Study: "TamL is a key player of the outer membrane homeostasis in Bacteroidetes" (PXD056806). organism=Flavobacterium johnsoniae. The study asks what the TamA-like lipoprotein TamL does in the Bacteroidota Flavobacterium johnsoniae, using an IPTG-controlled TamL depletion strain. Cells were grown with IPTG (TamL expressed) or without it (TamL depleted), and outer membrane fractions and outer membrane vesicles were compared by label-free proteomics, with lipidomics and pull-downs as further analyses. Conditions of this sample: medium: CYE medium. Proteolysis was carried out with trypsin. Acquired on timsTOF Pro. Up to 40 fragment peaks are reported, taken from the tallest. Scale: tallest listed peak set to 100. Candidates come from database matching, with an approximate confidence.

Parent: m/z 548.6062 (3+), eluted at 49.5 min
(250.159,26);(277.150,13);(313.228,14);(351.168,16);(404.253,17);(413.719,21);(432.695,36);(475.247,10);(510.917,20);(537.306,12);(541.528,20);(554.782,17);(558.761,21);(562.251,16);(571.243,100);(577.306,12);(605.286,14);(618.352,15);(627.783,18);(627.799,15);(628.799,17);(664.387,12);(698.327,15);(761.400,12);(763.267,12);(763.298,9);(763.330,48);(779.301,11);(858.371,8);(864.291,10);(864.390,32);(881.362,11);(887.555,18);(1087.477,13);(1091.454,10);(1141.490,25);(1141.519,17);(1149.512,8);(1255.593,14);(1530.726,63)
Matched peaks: 571.243 y(10)++ | 1530.726 y(13) | 763.330 y(6) | 432.695 y(7)++ | 864.390 y(7) | 1141.490 y(10) | 562.251 y(10)-H2O++ | 627.799 y(11)++ | 277.150 b(2)
Top candidate: LYIIGGYTHNDYSK
Assignment confidence: very likely
Next best: none in contention
PTMs: none; Theoretical neutral mass: 1642.7991 Da; Precursor error: -1.4 ppm; Bonds covered: 6 of 13; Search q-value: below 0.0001; Source protein: Kelch repeat-containing protein (Fjoh_1953, A5FII9); Measured neutral mass: 1642.797 Da; Stretches of unproven order: G5-Y7, H9-K14